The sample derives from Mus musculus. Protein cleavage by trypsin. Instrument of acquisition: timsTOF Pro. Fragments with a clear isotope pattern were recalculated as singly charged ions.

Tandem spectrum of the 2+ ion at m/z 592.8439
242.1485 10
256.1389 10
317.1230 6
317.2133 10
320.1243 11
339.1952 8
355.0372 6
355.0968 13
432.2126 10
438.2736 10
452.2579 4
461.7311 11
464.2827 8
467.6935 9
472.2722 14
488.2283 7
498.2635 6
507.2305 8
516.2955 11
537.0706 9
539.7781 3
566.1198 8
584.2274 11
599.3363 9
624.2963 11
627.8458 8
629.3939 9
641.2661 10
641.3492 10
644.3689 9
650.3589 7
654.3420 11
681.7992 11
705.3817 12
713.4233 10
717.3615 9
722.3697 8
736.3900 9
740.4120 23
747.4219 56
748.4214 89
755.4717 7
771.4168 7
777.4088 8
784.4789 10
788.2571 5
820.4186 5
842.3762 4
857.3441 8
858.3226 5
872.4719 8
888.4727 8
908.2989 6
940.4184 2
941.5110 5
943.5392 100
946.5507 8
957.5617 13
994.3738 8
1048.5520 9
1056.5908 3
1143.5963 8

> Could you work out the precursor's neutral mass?
1183.673 Da, found by subtracting 1.00728 from the m/z and multiplying the difference by 2.

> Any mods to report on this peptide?
No reportable modification.

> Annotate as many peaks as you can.
b2 at 242.1485, y3 at 317.2133, b4 at 438.2736, y4 at 464.2827, y8^2 at 472.2722, y5 at 650.3589, internal-PVPWFI at 740.4120, y6 at 747.4219, y8 at 943.5392

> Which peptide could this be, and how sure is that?
1) LQPVPWFIGK (confidence 0.99)